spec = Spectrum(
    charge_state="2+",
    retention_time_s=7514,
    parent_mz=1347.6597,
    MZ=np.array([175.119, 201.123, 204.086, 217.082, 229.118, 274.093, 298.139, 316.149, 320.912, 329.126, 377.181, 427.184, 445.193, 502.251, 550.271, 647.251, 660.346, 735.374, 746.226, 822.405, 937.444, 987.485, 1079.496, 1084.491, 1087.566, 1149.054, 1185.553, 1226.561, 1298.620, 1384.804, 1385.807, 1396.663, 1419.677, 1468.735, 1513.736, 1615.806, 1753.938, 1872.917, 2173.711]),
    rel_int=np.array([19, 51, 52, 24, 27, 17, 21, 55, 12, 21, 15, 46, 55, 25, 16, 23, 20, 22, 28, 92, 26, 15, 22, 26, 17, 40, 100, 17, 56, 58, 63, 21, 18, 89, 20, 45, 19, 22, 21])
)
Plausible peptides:
1. ILGDLAEDDHFGLITFDSSVSTWR, probability 0.90
Chemical formula: C121H180N30O40
Calculated monoisotopic mass: 2693.2973 Da
Share of listed intensity explained: 47%
Bond coverage: 9 of 23
Ions assigned:
  1185.553 y10
  822.405 y7
  1468.735 y13
  1298.620 y11
  201.123 int. DL-CO
  1615.806 y14
  229.118 int. DL
  937.444 y8
  1084.491 y9
  1872.917 b17
  735.374 y6
  1079.496 b10
  1396.663 b13
  175.119 y1
  1226.561 b11

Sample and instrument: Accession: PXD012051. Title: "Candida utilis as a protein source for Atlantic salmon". Species of origin: Salmo salar. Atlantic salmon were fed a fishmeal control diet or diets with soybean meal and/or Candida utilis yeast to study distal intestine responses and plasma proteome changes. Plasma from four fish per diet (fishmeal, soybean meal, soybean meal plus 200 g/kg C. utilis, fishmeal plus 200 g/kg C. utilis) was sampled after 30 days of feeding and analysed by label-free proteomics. Sample details: material: blood plasma. The protease here was trypsin. Analysis was carried out on Q Exactive.